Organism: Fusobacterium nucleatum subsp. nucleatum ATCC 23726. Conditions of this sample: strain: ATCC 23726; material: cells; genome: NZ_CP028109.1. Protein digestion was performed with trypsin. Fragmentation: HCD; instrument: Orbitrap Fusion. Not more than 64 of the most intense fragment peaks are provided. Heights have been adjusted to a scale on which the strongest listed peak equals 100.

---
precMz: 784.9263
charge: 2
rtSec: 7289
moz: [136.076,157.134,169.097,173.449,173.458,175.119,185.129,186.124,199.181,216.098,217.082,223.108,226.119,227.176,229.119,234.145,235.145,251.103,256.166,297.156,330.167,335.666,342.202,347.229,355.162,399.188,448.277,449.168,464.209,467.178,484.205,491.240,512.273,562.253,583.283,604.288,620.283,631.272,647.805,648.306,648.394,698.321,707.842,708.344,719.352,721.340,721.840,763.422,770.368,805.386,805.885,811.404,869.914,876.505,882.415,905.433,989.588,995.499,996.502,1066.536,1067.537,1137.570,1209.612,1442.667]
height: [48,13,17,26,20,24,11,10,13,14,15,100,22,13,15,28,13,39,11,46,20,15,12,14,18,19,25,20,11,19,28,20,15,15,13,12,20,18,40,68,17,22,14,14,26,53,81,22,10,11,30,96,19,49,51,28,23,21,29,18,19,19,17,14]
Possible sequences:
1. SYTDLILDSLTLSK (confidence 50%)
2. SYTDLILDSLTISK (confidence 50%)
The I/L forms fit the peaks equally well.
Observed mass: 1567.838 Da
Labelled peaks for the first candidate:
234.15 y2
347.23 y3
448.28 y4
648.39 y6
763.42 y7
876.51 y8
989.59 y9
251.10 b2
467.18 b4
449.17 b4-H2O
562.25 b5-H2O
223.11 a2
330.17 int(TDL)
342.20 int(DLI)
136.08 imm(Y)